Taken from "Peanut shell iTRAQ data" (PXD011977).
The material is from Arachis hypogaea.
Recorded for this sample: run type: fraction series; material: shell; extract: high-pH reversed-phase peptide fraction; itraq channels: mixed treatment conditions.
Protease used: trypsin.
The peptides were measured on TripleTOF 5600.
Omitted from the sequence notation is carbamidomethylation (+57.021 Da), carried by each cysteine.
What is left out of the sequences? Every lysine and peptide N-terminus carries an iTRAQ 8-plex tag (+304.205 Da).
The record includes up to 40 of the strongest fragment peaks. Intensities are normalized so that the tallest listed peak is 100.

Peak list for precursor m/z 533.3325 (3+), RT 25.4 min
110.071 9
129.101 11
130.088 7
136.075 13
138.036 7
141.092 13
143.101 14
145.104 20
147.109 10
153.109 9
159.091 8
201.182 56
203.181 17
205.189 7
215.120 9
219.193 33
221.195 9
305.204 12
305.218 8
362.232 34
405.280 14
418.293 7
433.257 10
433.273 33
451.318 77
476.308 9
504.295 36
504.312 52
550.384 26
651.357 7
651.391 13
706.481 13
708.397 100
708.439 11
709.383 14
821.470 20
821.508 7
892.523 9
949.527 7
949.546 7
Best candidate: GAAFGLAGVVK 0.99
Elemental formula: C60[13C]14H124N18[15N]2O18 | Calculated monoisotopic mass: 1596.9813 Da | Mass error: -3.5 ppm | Bond coverage: 9 of 10 | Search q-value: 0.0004 | Precursor neutral mass: 1596.976 Da
What each peak is: 451.318 -> y1, 550.384 -> y2, 706.481 -> y4, 362.232 -> b1, 433.273 -> b2, 504.312 -> b3, 708.397 -> b5, 821.470 -> b6, 892.523 -> b7, 949.546 -> b8, 405.280 -> a2, 476.308 -> a3